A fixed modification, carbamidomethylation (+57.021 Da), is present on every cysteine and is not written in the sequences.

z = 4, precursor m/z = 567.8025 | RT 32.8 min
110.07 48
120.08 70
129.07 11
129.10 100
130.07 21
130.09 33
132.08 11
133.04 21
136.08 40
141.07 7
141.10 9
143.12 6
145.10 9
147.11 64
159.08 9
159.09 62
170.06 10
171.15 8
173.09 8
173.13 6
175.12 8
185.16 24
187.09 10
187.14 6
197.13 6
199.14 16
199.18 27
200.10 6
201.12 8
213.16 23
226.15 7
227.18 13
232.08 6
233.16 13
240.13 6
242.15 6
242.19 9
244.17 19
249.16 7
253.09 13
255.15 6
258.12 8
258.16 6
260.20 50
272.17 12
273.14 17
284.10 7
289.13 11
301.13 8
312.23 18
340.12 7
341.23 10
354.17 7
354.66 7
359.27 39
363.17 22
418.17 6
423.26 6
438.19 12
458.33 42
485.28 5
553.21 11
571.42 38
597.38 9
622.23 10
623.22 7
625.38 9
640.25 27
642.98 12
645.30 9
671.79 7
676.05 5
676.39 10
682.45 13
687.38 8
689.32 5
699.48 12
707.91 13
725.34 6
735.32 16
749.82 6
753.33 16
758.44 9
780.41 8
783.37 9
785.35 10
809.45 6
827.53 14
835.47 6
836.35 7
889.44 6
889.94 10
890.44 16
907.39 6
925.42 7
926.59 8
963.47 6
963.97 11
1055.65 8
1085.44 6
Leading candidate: NWHDSITACKEVGAQLVVIK (confidence 0.99)
Backbone bonds with an ion: 17 of 19
From protein: CD209 antigen (CD209, Q9NNX6)
Residues: 276-295
Neutral mass: 2267.181 Da
Stretches of unproven order: N1-W2, G13-A14
Explained peaks:
- 110.07: immonium H
- 129.07: GA internal
- 129.10: y1-H2O+
- 130.09: y1-NH3+
- 133.04: immonium C(cam)
- 145.10: TA-CO internal
- 147.11: y1+
- 159.09: immonium W
- 171.15: VV-CO internal
- 173.09: TA internal
- 173.13: SI-CO internal
- 185.16: LV-CO internal
- 199.14: VV internal
- 200.10: AQ internal
- 201.12: SI internal
- 213.16: LV internal
- 232.08: AC internal
- 242.15: QL internal
- 242.19: y2-H2O+
- 253.09: HD internal
- 260.20: y2+
- 273.14: a2+
- 284.10: b2-NH3+
- 289.13: CK internal
- 301.13: b2+
- 312.23: LVV internal
- 340.12: HDS internal
- 359.27: y3+
- 418.17: CKE internal
- 438.19: b3+
- 458.33: y4+
- 553.21: b4+
- 571.42: y5+
- 622.23: b5-H2O+
- 623.22: b5-NH3+
- 640.25: b5+
- 671.79: b11++
- 682.45: y6-NH3+
- 699.48: y6+
- 707.91: y13++
- 725.34: a6+
- 735.32: b6-H2O+
- 753.33: b6+
- 758.44: y14++
- 785.35: b14++
- 827.53: y8+
- 907.39: b8-H2O+
- 925.42: b8+
- 926.59: y9+
- 1055.65: y10+
- 1085.44: b9+

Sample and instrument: Sample source (organism): Homo sapiens. Sample conditions: material: urine; clinical group: healthy; extract: protein fraction (ultrafiltration retentate, digested); fraction: fraction 7-9; method: LC-MS/MS, Q Exactive. Fragment ions were generated by HCD.